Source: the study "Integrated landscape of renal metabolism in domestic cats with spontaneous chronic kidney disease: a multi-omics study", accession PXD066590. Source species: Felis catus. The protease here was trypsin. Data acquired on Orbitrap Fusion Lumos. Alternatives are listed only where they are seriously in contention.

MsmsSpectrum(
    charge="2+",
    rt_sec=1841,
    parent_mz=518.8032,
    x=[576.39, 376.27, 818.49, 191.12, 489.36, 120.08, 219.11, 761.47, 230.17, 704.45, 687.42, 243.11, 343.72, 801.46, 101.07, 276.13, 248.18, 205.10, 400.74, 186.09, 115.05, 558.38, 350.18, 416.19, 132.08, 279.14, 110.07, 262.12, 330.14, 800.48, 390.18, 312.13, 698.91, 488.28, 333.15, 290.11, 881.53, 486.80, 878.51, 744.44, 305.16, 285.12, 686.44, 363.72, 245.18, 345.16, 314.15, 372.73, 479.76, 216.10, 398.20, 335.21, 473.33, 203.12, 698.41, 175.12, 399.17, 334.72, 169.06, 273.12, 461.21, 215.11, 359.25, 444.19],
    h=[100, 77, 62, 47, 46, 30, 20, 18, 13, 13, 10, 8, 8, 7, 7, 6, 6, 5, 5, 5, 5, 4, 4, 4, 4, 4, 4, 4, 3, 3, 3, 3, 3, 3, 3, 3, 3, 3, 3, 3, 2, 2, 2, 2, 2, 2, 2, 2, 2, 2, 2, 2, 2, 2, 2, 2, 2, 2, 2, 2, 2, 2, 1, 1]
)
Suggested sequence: AFGGQSLK(tmt)
P(correct): 99%
Formula: C44[13C]4H78N11[15N]O13
Theoretical neutral mass: 1035.5916 Da
Explained intensity: 88%
Bond coverage: 6 of 7
Source protein: Succinate dehydrogenase [ubiquinone] flavoprotein subunit, mitochondrial (SDHA, A0ABI7VTC6)
Position in protein: 184-191
Residues the ladder does not order: A1-F2
Ions assigned:
ion	m/z
y3	576.39
y1	376.27
y6	818.49
a2	191.12
y2	489.36
immonium F	120.08
b2	219.11
y5	761.47
tag ion	230.17
y4	704.45
y4-NH3	687.42
GGQ internal	243.11
y4-H2O 2+	343.72
y6-NH3	801.46
immonium Q	101.07
b3	276.13
FG internal	205.10
y6-H2O 2+	400.74
GQ internal	186.09
GG internal	115.05
y3-H2O	558.38
FGG internal	262.12
GGQS internal	330.14
y6-H2O	800.48
FGGQ internal	390.18
b4	333.15
y5-NH3	744.44
a4	305.16
y4-H2O	686.44
y5-NH3 2+	372.73
QS internal	216.10
GQS internal	273.12
b5	461.21
y1-NH3	359.25
b5-NH3	444.19